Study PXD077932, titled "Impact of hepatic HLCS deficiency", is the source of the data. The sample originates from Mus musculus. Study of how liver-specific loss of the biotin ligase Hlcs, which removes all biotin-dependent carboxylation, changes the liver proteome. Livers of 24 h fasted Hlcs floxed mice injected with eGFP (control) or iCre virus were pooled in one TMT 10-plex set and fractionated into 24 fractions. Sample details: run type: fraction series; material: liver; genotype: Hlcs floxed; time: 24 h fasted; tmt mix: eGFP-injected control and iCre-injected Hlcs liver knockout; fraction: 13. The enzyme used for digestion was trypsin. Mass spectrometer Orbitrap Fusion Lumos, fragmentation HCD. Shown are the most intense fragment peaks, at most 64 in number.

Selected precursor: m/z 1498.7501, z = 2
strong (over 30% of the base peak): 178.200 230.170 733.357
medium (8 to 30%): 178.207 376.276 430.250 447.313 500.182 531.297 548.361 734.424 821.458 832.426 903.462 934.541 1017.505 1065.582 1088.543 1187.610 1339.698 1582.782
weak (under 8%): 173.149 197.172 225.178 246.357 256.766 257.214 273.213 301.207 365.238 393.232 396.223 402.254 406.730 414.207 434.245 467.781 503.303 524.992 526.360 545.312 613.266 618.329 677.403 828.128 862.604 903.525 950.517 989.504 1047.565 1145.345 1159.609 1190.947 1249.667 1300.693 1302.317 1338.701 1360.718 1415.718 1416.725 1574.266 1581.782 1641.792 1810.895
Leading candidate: (+229.16)-AETSDVANAVLDGADC(+57.02)IMLSGETAK(+229.16)
Reliability: firm
Modifications: a TMT 6/10/11-plex tag on the N-terminus, carbamidomethylation on C16 and a TMT 6/10/11-plex tag on K25
Chemical formula: C119[13C]8H212N30[15N]2O46S2
Precursor mass error: -0.9 ppm
Intensity explained: 66%
Bonds covered: 21 of 24
Source protein: Pyruvate kinase PKLR (Pklr, P53657)
Location: 386-410
Organism: Mus musculus
Measured neutral mass: 2995.486 Da
Order not shown by the fragments: G13-D15, C16-I17
Fragment assignments: 376.276 y(1) | 447.313 y(2) | 548.361 y(3) | 677.403 y(4) | 734.424 y(5) | 821.458 y(6) | 934.541 y(7) | 1065.582 y(8) | 1338.701 y(10) | 1581.782 y(13) | 301.207 b(1) | 430.250 b(2) | 531.297 b(3) | 618.329 b(4) | 733.357 b(5) | 832.426 b(6) | 903.462 b(7) | 1017.505 b(8) | 1088.543 b(9) | 1187.610 b(10) | 1300.693 b(11) | 1415.718 b(12) | 1047.565 y(8)-H2O | 1641.792 b(15)-NH3 | 273.213 a(1) | 402.254 a(2) | 503.303 a(3) | 989.504 a(8) | 1159.609 a(10) | 230.170 cleaved tag | 1339.698 y(10) isotope | 1416.725 b(12) isotope | 1582.782 y(13) isotope